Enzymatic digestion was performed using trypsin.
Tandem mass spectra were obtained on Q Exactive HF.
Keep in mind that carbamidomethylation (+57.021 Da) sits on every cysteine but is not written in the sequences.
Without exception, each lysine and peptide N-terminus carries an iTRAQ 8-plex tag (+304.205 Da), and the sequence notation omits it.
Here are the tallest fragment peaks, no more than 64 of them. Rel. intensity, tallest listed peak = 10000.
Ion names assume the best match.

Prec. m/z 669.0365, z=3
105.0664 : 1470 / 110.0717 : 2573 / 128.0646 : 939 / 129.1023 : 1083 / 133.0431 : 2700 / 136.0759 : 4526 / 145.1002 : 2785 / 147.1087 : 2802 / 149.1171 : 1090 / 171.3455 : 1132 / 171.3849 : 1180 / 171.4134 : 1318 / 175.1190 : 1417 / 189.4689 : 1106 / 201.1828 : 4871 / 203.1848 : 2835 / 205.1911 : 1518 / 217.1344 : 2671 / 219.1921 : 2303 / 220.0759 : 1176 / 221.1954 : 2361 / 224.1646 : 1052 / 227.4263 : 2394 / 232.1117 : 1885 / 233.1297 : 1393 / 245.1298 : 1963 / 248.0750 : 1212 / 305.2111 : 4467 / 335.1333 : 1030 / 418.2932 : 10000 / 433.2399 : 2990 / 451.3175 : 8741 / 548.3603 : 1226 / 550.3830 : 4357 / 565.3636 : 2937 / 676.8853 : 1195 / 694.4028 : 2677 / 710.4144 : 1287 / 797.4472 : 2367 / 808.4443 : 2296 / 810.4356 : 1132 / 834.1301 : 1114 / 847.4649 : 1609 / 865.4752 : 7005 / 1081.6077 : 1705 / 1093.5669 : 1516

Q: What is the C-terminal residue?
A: K (lysine).

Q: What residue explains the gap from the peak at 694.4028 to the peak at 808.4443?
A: Observed difference: 114.0415. Matching residue: asparagine (N). Residue mass: 114.0429.

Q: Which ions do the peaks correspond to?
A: 418.29 -> b1, 451.32 -> y1, 865.48 -> b5, 305.21 -> whole tag, 550.38 -> y2, 565.36 -> b2, 133.04 -> imm(C(cam)), 694.40 -> b3, 797.45 -> y4, 808.44 -> b4, 847.46 -> b5-H2O, 710.41 -> y3

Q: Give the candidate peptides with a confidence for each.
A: IFENGPFVSCVK (0.99)

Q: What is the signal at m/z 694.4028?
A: m/z 694.4028: b3, the first 3 residues (IFE), charge 1+.

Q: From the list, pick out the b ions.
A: b1, b2, b3, b4 and b5.